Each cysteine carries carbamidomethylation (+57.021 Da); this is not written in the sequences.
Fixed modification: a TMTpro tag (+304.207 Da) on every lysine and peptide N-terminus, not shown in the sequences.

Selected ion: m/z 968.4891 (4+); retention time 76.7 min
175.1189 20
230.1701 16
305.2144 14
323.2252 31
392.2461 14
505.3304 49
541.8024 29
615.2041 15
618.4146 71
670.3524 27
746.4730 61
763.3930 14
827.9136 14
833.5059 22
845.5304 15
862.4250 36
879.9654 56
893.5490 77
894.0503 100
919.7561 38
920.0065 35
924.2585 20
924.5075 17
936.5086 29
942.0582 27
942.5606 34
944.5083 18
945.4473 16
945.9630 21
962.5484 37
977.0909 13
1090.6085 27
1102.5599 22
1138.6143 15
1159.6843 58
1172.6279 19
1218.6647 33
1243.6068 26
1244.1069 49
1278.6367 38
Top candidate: DKDDQEWES[Phospho]PS[Phospho]PPKPTVFISGVIAR
How sure: strong
Mods: phosphorylation on S9 and phosphorylation on S11
Formula: C149[13C]21H269N35[15N]6O56P2
Mass error: -4.9 ppm
Share of listed intensity explained: 32%
Bonds covered: 7 of 24
Source protein: Death-associated protein 1 (DAP, P51397)
Organism: Homo sapiens
Measured neutral mass: 3869.927 Da
Assignments: 175.1189 y1, 305.2144 tag ion, 392.2461 a1, 541.8024 b4^2+, 670.3524 b6^2+, 763.3930 b7^2+, 827.9136 b8^2+, 862.4250 b9-H3PO4^2+, 893.5490 y14^2+, 894.0503 y14^2+ M+1, 1159.6843 y11

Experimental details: The sample under study is from Homo sapiens. Recorded for this sample: strain: HEC-50B; material: cells; time: 12 days culture; extract: phosphopeptides (Fe-NTA enrichment); mixed conditions: wild type and MAPK14 knockout, 2D monolayer and 3D spheroid; fraction: 1. Cleavage enzyme: trypsin. Instrument: Orbitrap Exploris 480, HCD.